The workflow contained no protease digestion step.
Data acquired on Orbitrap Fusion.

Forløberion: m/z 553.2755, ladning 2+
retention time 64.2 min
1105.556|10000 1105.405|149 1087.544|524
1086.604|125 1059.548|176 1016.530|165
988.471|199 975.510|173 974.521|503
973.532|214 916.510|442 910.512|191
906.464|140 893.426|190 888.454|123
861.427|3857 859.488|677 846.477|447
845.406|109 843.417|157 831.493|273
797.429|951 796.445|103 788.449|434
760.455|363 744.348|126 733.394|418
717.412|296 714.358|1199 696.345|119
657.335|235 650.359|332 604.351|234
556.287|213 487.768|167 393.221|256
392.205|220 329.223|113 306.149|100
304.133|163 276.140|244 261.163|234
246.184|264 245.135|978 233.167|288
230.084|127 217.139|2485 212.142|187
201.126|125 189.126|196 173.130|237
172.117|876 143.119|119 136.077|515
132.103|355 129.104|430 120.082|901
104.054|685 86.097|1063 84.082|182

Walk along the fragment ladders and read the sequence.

In neutral form, the 2+ precursor at m/z 553.2755 has a mass of 1104.536 Da.

Stepping through the y ions from the C-terminus, beginning from water plus a proton (19.018):
y2 246.184: +227.166 = possibly K + V (order not shown)
y3 393.221: +147.037 = M(+15.99)
y4 556.287: +163.066 = Y
y5 657.335: +101.048 = T
y6 714.358: +57.023 = G
y7 861.427: +147.069 = F
y8 974.521: +113.094 = L/I
From: last y ion; to: whole peptide (MH+); difference: 131.02 = M

b series, reading in from the N-terminus, initial value a proton (1.007):
b2 245.135: +244.128 = possibly F + P, or L/I + M (order not shown)
b3 392.205: +147.070 = F
b ion 988.471: +596.266 = residues not identified by this step
Delta (MH+ - H2O - last b): 99.06 = V

Given the precursor mass, the b ion at 988.471 and the y ion at 246.184 break bonds that are 128.10 apart: K

We match the spectrum to MLFGTYM[Oxidation]KV, calculated mass 1104.535 Da. Telling L from I takes more than these masses.

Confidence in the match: 99%
Peak labels: precursor at 1105.556 | y7 at 861.427 | a2 at 217.139 | y6 at 714.358 | immonium L/I at 86.097 | b2 at 245.135 | y7-64 at 797.429 | immonium F at 120.082 | immonium M at 104.054 | immonium Y at 136.077 | y8 at 974.521 | y6-64 at 650.359 | y2 at 246.184 | y3 at 393.221 | y5 at 657.335 | b3 at 392.205 | y4 at 556.287 | b8 at 988.471 | y8-64 at 910.512 | immonium K-17 at 84.082 | y7-18 at 843.417 | y6-18 at 696.345 | y3-64 at 329.223 | internal-FGT at 306.149